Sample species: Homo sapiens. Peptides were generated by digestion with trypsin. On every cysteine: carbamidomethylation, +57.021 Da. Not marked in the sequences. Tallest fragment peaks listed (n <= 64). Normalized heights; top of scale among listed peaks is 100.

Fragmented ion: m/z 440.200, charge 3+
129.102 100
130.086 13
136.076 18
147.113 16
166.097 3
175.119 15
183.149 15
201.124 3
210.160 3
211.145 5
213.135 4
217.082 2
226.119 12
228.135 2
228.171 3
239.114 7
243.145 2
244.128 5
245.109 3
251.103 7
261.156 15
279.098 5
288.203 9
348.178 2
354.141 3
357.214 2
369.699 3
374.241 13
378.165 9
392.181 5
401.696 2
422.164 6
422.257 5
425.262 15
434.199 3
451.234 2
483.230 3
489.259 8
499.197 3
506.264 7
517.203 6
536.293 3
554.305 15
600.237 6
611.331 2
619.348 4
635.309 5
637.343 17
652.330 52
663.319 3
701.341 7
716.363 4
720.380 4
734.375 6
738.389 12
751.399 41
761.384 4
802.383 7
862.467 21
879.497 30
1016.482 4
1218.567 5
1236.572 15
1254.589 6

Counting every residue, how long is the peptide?
Number of residues: 10.

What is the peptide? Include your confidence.
HTN(+0.98)YTM(+15.99)EHIR
ID confidence: 0.99

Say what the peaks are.
imm Y (136.08) | y1 (175.12) | y3++ (213.14) | b2 (239.11) | y2 (288.20) | b3 (354.14) | y6-CH4SO++ (369.70) | y6++ (401.70) | y3 (425.26) | parent-H2O+++ (434.20) | y7-CH4SO++ (451.23) | y7++ (483.23) | b4-H2O (499.20) | b4 (517.20) | y4-H2O (536.29) | y4 (554.31) | b5-H2O (600.24) | y5-CH4SO (637.34) | y5 (701.34) | y6-CH4SO (738.39) | y6 (802.38) | y8-CH4SO (1016.48)

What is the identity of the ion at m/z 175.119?
The ion y1 gives the peak at m/z 175.119; it corresponds to the last residue (R), charge 1+.

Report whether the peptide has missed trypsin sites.
None present.

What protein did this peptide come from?
Alpha-actinin-1 (ACTN1, P12814), residues 705 to 714 (not unique: other genes encoding it, 2).